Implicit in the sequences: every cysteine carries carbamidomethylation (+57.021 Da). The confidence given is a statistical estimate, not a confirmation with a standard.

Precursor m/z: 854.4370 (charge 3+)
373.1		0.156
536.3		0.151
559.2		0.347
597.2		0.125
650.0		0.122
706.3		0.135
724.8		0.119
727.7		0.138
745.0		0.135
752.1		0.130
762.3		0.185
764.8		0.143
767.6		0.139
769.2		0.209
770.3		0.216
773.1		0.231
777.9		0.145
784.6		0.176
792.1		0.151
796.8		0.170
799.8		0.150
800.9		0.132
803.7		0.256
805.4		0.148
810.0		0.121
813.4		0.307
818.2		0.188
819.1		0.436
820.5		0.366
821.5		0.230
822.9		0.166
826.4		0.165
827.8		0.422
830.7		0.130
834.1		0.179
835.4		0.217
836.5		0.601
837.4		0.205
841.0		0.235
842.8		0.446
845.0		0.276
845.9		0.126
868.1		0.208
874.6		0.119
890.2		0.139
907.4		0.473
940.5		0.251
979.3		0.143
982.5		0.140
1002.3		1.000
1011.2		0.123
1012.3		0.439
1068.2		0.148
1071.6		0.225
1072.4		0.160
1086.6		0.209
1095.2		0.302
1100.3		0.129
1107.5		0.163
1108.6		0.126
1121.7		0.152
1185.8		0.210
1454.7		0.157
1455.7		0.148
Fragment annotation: 559.2: y5 | 706.3: y6 +F | 820.5: y7 +N | 907.4: y8 +S | 1107.5: y10 +SL | 982.5: y18^2+ | 1095.2: y20^2+ +PE | 373.1: b3 +MLQ | 650.0: b11^2+ | 1454.7: b13 +GV | 827.8: b15^2+ +SL | 1002.3: b18^2+ +SNF | 826.4: b7-17 | 940.5: b8-17 | 819.1: b15-18^2+ | 821.5: y7 iso1 | 1108.6: y10 iso1 | 1455.7: b13 iso1
Sequences that fit:
1) MLQPELMNDILGVSLSNFPDLSK (90%)
Modified residues: none
Molecular formula: C113H185N27O36S2
Calculated monoisotopic mass: 2560.2917 Da
Backbone bonds with an ion: 8 of 22
Observed mass: 2560.289 Da
Order not shown by the fragments: M1-Q3, P4-E5, L6-L11, G12-V13, S14-L15, P19-K23

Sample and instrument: The enzyme used for digestion was trypsin. Fragmentation used: CID. Fragment tolerance: 0.5 m/z.